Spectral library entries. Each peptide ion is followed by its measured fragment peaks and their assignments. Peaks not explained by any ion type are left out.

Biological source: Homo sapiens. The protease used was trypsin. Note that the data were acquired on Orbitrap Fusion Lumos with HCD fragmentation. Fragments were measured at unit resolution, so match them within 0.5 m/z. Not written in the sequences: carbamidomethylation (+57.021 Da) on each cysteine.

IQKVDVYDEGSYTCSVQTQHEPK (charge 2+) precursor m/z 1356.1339
[129.14, 0.26] "y1-H2O"
[242.03, 0.53] "b2"
[244.14, 0.24] "y2"
[451.43, 0.27] "b4-H2O"
[469.47, 0.54] "b4"
[510.32, 0.27] "y4"
[584.28, 0.26] "b5"
[655.38, 0.32] "a6"
[683.44, 0.66] "b6"
[867.41, 0.34] "y7"
[961.46, 0.24] "b8"
[1053.46, 0.32] "y9"
[1054.54, 0.25] "y9 iso1"
[1213.49, 0.29] "y10"
[1234.70, 1.00] "b11 or b21²⁺"
[1296.65, 0.23] "y11-H2O"
[1314.63, 0.23] "y11"
[1477.79, 0.25] "y12"
Estimated probability: 0.99